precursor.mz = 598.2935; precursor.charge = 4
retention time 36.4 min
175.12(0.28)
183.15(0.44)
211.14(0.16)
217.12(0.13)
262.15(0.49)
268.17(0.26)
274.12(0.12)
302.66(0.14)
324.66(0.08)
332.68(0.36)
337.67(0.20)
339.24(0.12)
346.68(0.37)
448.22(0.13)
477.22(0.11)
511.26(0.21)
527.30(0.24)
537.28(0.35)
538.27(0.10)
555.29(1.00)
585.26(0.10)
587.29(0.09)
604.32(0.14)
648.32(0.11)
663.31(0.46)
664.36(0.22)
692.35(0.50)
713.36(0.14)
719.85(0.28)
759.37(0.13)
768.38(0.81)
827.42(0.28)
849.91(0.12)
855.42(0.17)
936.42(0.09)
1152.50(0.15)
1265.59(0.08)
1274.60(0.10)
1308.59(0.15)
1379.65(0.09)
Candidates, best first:
1. REAPTHYPLGVSEFSDRGESR [confident]
Modifications: none | Calculated mass: 2389.1411 Da | Error: +1.6 ppm | Matched intensity: 84% | Backbone bonds with an ion: 11 of 20 | Observed mass: 2389.145 Da | Order taken from the database: R1-T5, G10-V11, S12-E13, F14-D16, G18-E19
Annotated peaks: 175.12 -> y1 +R | 262.15 -> y2 +S | 448.22 -> y4 +GE | 604.32 -> y5 +R | 302.66 -> y5 2+ | 477.22 -> y8 2+ +FSD | 585.26 -> y10 2+ +SE | 663.31 -> y12 2+ +GV | 719.85 -> y13 2+ +L | 768.38 -> y14 2+ +P | 849.91 -> y15 2+ +Y | 555.29 -> b5 | 692.35 -> b6 +H | 346.68 -> b6 2+ | 855.42 -> b7 +Y | 648.32 -> b17 3+ | 587.29 -> y5-NH3 | 936.42 -> y8-NH3 | 1152.50 -> y10-NH3 | 1308.59 -> y12-NH3 | 759.37 -> y14-H2O 2+ | 537.28 -> b5-H2O | 337.67 -> b6-H2O 2+ | 527.30 -> a5 | 664.36 -> a6 | 827.42 -> a7 | 183.15 -> int PL-CO | 211.14 -> int PL | 268.17 -> int PLG

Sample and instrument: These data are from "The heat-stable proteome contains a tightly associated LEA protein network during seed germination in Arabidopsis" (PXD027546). Sample from Arabidopsis thaliana. The study follows Arabidopsis seed germination over 72 hours, from dry seed through 24, 36, 48, 60 and 72 hours after imbibition. It focuses on the heat-stable proteome, including late embryogenesis abundant proteins, alongside primary metabolites. Three biological replicates per time point were used for proteomics. Protein cleavage by trypsin. The mass spectrometer used was Q Exactive HF, with HCD as the fragmentation method.